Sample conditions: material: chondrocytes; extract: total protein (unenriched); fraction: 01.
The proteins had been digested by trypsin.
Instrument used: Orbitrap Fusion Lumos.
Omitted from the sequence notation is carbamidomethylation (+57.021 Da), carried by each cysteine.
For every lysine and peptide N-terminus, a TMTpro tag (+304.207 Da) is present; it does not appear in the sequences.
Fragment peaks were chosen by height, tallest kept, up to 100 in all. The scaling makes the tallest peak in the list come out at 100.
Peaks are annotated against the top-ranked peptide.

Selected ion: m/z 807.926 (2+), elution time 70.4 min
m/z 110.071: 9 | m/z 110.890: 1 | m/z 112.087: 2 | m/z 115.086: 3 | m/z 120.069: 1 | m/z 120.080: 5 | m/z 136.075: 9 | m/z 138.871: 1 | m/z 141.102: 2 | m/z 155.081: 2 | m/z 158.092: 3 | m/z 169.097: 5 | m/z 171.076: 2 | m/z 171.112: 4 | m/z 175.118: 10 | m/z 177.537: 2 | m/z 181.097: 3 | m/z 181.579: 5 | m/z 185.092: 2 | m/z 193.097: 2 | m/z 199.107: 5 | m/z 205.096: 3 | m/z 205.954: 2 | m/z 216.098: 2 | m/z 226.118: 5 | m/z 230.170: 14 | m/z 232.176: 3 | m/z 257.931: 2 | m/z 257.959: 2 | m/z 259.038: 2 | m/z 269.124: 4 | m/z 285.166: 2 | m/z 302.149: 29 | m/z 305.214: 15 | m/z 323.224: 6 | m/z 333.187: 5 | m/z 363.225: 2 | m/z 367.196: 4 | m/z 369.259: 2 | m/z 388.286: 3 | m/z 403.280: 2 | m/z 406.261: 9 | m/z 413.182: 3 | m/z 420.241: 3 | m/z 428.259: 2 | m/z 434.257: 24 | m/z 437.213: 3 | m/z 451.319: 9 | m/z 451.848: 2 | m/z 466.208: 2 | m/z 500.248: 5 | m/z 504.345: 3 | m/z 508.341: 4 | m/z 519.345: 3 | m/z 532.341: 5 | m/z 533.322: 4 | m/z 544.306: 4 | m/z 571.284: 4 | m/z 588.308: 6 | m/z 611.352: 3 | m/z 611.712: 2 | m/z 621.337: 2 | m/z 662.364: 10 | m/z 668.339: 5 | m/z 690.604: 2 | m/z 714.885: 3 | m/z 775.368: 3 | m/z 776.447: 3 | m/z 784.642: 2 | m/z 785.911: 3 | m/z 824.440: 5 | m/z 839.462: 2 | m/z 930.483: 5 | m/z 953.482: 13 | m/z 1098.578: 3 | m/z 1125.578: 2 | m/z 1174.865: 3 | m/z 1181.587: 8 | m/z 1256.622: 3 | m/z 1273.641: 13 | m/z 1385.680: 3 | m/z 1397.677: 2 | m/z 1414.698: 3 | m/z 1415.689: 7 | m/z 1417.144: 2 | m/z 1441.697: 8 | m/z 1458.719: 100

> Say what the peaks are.
302.149 -> y2, 434.257 -> b1, 305.214 -> intact tag, 953.482 -> y8, 662.364 -> b3, 406.261 -> a1, 1181.587 -> y10, 500.248 -> y4, 930.483 -> b5-NH3, 824.440 -> y7, 668.339 -> y6, 571.284 -> y5, 533.322 -> b2, 367.196 -> int(PAPT), 205.096 -> y1, 1098.578 -> b7-NH3, 112.087 -> imm(R-NH3)

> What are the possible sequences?
EVEERPAPTPW
Match probability: 99%

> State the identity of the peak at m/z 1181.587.
The annotation at m/z 1181.587 is y10, which stands for the last 10 residues (VEERPAPTPW), charge 1+.